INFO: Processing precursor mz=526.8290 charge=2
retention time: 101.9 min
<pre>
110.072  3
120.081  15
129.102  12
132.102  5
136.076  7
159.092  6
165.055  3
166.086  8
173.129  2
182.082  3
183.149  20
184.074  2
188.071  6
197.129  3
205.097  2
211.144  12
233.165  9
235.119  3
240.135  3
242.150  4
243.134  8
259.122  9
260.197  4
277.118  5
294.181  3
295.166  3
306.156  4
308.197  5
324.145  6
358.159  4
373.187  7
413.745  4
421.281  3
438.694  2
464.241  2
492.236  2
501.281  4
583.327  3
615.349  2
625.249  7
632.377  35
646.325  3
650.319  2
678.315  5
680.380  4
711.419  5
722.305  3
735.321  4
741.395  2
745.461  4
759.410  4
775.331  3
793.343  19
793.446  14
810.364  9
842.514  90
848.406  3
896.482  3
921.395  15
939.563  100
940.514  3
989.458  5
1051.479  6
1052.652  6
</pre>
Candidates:
#1 LPPLPFQKL - 99%
Modified residues: none
Theoretical neutral mass: 1051.6430 Da
Cleavages seen: 6 of 8
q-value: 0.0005
Stretches of unproven order: P5-Q7
Peak labels: 132.102 (y1), 260.197 (y2), 632.377 (y5), 745.461 (y6), 842.514 (y7), 939.563 (y8), 211.144 (b2), 308.197 (b3), 421.281 (b4), 615.349 (y5-NH3), 183.149 (a2), 1052.652 (prec), 373.187 (internal PFQ), 501.281 (internal PFQK), 583.327 (internal PLPFQ), 680.380 (internal PPLPFQ), 711.419 (internal PLPFQK), 120.081 (F immonium)

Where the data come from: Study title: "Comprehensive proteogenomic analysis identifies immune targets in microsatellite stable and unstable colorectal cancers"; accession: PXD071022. Source species: Homo sapiens. The sample: material: primary tumor tissue (colon); clinical group: gastrointestinal stromal tumor; extract: HLA class I peptides (W6/32 immunoprecipitation). The spectra come from peptides that were not subjected to protease digestion. Instrument: Orbitrap Ascend.